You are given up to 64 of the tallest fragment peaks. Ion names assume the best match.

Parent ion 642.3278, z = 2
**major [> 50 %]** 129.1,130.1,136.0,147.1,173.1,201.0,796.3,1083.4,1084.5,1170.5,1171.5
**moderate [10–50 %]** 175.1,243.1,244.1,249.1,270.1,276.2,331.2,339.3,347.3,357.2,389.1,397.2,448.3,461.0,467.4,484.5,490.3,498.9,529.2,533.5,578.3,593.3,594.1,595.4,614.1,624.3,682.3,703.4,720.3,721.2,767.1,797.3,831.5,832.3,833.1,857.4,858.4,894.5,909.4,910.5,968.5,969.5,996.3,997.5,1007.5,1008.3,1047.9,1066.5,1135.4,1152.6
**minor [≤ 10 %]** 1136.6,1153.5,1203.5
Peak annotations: 147.1 = y1, 276.2 = y2, 448.3 = y4, 595.4 = y5, 682.3 = y6, 796.3 = y7, 909.4 = y8, 996.3 = y9, 498.9 = y9^2, 1083.4 = y10, 1170.5 = y11, 201.0 = b2, 129.1 = y1-H2O, 1066.5 = y10-NH3, 1152.6 = y11-H2O, 270.1 = b3-H2O, 357.2 = b4-H2O, 173.1 = a2, 347.3 = y3 or a4, 797.3 = y7+i, 910.5 = y8+i, 1084.5 = y10+i, 1171.5 = y11+i
Peptide call: ISSSLNSFTAEK
Estimated probability: 99%
Molecular formula: C55H90N14O21 | Monoisotopic mass: 1282.6405 Da | Intensity explained: 50%

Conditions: organism=Xenopus laevis. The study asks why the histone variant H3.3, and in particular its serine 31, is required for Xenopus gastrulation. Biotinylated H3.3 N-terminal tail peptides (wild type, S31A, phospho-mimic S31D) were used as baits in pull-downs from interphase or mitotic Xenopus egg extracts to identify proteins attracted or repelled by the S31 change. Peptides were produced with trypsin as the protease. Instrument used: Orbitrap Fusion. Fragmentation used: HCD. Fragments were measured at unit resolution, so match them within 0.5 m/z.